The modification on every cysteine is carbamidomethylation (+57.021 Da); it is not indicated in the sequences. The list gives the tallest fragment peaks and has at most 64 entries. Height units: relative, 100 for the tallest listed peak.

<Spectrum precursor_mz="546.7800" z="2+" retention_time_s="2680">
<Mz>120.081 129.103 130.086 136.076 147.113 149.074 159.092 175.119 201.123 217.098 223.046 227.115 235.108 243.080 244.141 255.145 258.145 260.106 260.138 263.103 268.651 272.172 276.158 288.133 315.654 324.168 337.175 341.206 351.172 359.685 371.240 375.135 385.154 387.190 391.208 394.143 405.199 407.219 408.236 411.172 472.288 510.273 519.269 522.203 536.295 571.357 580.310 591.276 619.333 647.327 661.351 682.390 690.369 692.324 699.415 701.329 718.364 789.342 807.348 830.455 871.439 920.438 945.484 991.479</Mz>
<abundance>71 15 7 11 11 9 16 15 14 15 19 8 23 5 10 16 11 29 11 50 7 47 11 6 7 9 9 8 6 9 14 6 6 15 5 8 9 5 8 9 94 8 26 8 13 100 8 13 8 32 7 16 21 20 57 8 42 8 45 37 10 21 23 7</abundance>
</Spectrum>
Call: FDMQVTVPR (99%)
Share of listed intensity explained: 53%
Bond coverage: 8 of 8
Protein match: ATP-dependent zinc metalloprotease YME1L1 (YME1L1, Q96TA2)
Position in protein: 498-506
Protein's organism: Homo sapiens
Observed mass: 1091.545 Da
Assigned peaks: [(120.08, "F immonium"), (175.12, "y1"), (201.12, "internal-VT"), (235.11, "a2"), (255.15, "y2-NH3"), (260.11, "internal-MQ"), (263.10, "b2"), (272.17, "y2"), (341.21, "y6-H2O(2+)"), (371.24, "y3"), (375.14, "internal-DMQ"), (394.14, "b3"), (407.22, "y7-NH3(2+)"), (472.29, "y4"), (522.20, "b4"), (571.36, "y5"), (682.39, "y6-NH3"), (699.42, "y6"), (830.46, "y7"), (945.48, "y8")]

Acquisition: Origin (species): Homo sapiens. The peptides come from proteins digested with trypsin. Peptides were fragmented with HCD.